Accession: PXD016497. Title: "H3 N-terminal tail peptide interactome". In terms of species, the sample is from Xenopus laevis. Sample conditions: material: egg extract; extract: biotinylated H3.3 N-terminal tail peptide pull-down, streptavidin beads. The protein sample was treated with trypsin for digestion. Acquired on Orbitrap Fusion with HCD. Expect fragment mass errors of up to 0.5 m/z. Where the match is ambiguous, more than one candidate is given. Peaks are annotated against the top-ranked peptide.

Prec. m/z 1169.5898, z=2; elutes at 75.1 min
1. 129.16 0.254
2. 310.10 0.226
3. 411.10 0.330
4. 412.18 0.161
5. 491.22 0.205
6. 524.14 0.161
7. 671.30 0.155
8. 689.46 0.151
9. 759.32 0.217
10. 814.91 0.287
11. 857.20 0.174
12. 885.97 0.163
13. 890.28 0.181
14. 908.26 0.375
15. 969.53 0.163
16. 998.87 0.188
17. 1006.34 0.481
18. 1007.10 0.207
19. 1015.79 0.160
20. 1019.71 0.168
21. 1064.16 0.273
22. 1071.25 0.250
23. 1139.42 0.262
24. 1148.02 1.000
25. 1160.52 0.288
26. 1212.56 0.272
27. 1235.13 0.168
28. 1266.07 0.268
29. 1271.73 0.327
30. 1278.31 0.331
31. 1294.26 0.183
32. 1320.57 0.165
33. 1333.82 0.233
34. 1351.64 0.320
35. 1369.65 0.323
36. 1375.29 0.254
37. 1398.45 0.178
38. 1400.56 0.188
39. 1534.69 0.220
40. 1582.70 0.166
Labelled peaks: 411.10: y3 +TYK, 524.14: y4 +I, 969.53: y8, 1006.34: y17++, 491.22: b4, 759.32: b7 +PNG, 1369.65: b12, 908.26: b16++, 1139.42: b10-H2O, 1351.64: b12-H2O, 310.10: y2 or b3-H2O, 1160.52: precursor-H2O++
Leading candidate: TPEYPNGREIIVICNDITYK
Confidence: 0.90
Close rivals: none close
Mods: none
Calculated monoisotopic mass: 2337.1675 Da
Error: -1.0 ppm
Explained intensity: 33%
Bonds covered: 6 of 19
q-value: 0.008
Protein match: acetyl-CoA carboxylase (LOC108715603, A0A1L8HZX3)
Residues: 1747-1766
Measured neutral mass: 2337.165 Da
Residues whose order the peaks leave open: T1-E3, P5-G7, R8-V12, I13-D16, T18-K20